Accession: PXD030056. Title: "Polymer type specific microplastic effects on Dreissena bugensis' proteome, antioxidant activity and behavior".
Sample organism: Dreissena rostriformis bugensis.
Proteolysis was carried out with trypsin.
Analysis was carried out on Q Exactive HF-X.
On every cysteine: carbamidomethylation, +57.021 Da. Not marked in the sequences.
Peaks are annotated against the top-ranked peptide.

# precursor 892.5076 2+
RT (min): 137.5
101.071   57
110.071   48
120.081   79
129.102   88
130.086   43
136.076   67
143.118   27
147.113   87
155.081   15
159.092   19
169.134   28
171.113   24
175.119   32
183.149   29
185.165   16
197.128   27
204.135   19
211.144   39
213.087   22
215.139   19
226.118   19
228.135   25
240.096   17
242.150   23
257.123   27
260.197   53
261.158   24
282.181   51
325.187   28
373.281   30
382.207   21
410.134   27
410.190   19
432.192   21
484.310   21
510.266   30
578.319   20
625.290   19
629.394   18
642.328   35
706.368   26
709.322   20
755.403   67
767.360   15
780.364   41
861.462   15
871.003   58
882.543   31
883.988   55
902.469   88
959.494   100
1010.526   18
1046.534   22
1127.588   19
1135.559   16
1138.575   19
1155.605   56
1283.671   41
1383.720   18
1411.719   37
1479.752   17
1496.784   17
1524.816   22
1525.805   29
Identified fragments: [(101.07, "imm. Q"), (120.08, "imm. F"), (129.10, "a1"), (130.09, "y1-NH3"), (147.11, "y1"), (155.08, "int(GP)"), (169.13, "int(PV-CO)"), (197.13, "int(PV)"), (228.14, "b2"), (242.15, "int(QI)"), (257.12, "int(QQ)"), (260.20, "y2"), (261.16, "int(IF)"), (325.19, "int(PVQ)"), (373.28, "y3"), (382.21, "int(GPVQ)"), (484.31, "y4-NH3"), (578.32, "b10²⁺"), (625.29, "b5-NH3"), (629.39, "y5"), (642.33, "b5"), (706.37, "b12²⁺"), (755.40, "b6"), (882.54, "y8"), (883.99, "parent-NH3²⁺"), (902.47, "b7"), (959.49, "b8"), (1138.58, "b10-NH3"), (1155.61, "b10"), (1283.67, "b11"), (1411.72, "b12"), (1524.82, "b13")]
Peptide: [+43.0058]-IAREEIFGPVQQIIK
Posterior probability: 75%
Alternatives: nothing close
Observed mass: 1783.001 Da